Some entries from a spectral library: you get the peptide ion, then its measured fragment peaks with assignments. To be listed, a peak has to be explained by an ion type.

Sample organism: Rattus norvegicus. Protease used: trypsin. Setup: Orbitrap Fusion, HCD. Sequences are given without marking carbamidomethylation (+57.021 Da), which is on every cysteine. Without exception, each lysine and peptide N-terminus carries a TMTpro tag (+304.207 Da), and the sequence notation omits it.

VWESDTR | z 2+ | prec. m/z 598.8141
158.092(4) y(1)-NH3,
159.091(3) Imm-W,
175.119(20) y(1),
258.156(2) y(2)-H2O,
259.140(8) y(2)-NH3,
276.166(100) y(2),
305.214(9) tag ion,
316.129(2) internal WE,
376.288(7) a(1),
404.282(18) b(1),
478.225(7) y(4),
590.362(6) b(2),
719.404(5) b(3),
776.319(1) y(6)-NH3,
793.347(5) y(6),
806.435(3) b(4),
921.462(10) b(5)
Conf.: 99%

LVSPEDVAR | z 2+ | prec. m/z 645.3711
158.093(16) y(1)-NH3,
175.119(74) y(1),
229.130(12) y(2)-NH3,
246.156(13) y(2),
305.215(51) tag ion,
342.130(21) internal PED,
345.225(100) y(3),
390.304(15) a(1),
418.299(52) b(1),
429.162(9) internal SPED,
441.198(8) internal PEDV,
460.252(23) y(4),
517.367(38) b(2),
604.400(38) b(3),
686.347(8) y(6),
756.347(5) y(7)-NH3,
773.380(19) y(7),
872.448(25) y(8),
945.522(35) b(6),
1044.583(5) b(7)
Conf.: 99%

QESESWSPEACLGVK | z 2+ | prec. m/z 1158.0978
159.092(5) Imm-W,
298.140(7) internal PEA,
305.215(27) tag ion,
331.144(5) internal CLG,
405.278(9) a(1),
433.273(41) b(1),
451.320(100) y(1),
458.171(7) internal PEAC,
534.322(8) a(2),
550.388(22) y(2),
562.315(38) b(2),
607.410(50) y(3),
649.347(17) b(3),
720.493(19) y(4),
750.391(8) a(4),
760.381(8) b(4)-H2O,
778.390(33) b(4),
837.424(6) a(5),
847.413(7) b(5)-H2O,
865.422(33) b(5),
880.524(23) y(5),
951.559(22) y(6),
1023.506(17) a(6),
1033.490(11) b(6)-H2O,
1051.500(25) b(6),
1110.538(13) a(7),
1120.518(9) b(7)-H2O,
1138.532(36) b(7),
1177.656(54) y(8),
1264.688(13) y(9),
1364.629(7) b(9)
Conf.: 99%

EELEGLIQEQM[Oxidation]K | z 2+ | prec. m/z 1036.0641
305.214(53) tag ion,
406.263(14) a(1),
434.257(49) b(1),
451.320(82) y(1),
534.357(34) y(2)-CH4SO,
535.305(21) a(2),
563.300(55) b(2),
598.356(13) y(2),
648.388(12) a(3),
662.416(23) y(3)-CH4SO,
676.384(36) b(3),
726.413(13) y(3),
777.429(10) a(4),
791.459(20) y(4)-CH4SO,
805.426(59) b(4),
855.455(13) y(4),
862.447(58) b(5),
919.516(30) y(5)-CH4SO,
947.537(24) a(6),
975.531(97) b(6),
983.514(10) y(5),
1004.066(100) precursor-CH4SO++,
1032.601(18) y(6)-CH4SO,
1060.619(13) a(7),
1088.615(42) b(7),
1096.598(7) y(6),
1202.705(15) y(8)-CH4SO,
1216.673(24) b(8),
1331.749(8) y(9)-CH4SO,
1345.716(17) b(9)
Conf.: 99%

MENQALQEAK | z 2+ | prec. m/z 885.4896
305.215(62) tag ion,
408.260(12) a(1),
436.255(25) b(1),
451.320(100) y(1),
522.357(20) y(2),
565.297(14) b(2),
651.399(12) y(3),
679.340(10) b(3),
779.458(9) y(4),
807.399(15) b(4),
878.436(25) b(5),
892.541(9) y(5),
893.541(10) y(5) isotope,
991.520(7) b(6),
1248.619(7) b(8)
Conf.: 99%